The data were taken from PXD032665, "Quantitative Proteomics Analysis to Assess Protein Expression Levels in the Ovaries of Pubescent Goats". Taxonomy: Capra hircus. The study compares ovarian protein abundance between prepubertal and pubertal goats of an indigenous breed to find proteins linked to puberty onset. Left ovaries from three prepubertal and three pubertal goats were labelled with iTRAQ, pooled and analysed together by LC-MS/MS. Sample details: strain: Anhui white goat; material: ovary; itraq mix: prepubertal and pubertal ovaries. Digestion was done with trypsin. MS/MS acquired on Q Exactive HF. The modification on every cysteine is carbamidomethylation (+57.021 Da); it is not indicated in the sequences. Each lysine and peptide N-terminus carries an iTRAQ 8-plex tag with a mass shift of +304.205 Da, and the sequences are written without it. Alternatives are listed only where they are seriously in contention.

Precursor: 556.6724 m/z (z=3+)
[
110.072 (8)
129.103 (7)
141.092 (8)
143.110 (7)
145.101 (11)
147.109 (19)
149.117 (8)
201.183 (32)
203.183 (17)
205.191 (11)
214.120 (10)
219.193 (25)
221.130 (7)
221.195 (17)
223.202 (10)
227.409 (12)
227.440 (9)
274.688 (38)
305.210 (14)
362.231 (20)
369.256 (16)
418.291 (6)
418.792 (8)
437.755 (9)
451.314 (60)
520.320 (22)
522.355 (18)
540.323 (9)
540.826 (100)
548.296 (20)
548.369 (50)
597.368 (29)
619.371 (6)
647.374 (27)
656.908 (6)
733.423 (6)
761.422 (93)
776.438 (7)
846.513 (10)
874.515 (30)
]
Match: GWVNLFVPK
Assignment confidence: secure
Mods: only the fixed ones
Molecular formula: C67[13C]14H126N18[15N]2O17
Calculated monoisotopic mass: 1667.0020 Da
Precursor mass error: -4.0 ppm
Matched intensity: 46%
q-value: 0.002
Source protein: Thyroxine-binding globulin (SERPINA7, A0A452EC15)
Protein positions: 321-329
Neutral mass: 1666.995 Da
What each peak is:
[
110.072 (8) "?"
129.103 (7) "?"
141.092 (8) "?"
143.110 (7) "?"
145.101 (11) "?"
147.109 (19) "?"
149.117 (8) "?"
201.183 (32) "?"
203.183 (17) "?"
205.191 (11) "?"
214.120 (10) "int(VN)"
219.193 (25) "?"
221.130 (7) "?"
221.195 (17) "?"
223.202 (10) "?"
227.409 (12) "?"
227.440 (9) "?"
274.688 (38) "y2++"
305.210 (14) "intact tag"
362.231 (20) "b1"
369.256 (16) "?"
418.291 (6) "?"
418.792 (8) "?"
437.755 (9) "?"
451.314 (60) "y1"
520.320 (22) "a2"
522.355 (18) "?"
540.323 (9) "?"
540.826 (100) "?"
548.296 (20) "?"
548.369 (50) "y2"
597.368 (29) "?"
619.371 (6) "?"
647.374 (27) "b3"
656.908 (6) "?"
733.423 (6) "a4"
761.422 (93) "b4"
776.438 (7) "?"
846.513 (10) "a5"
874.515 (30) "b5"
]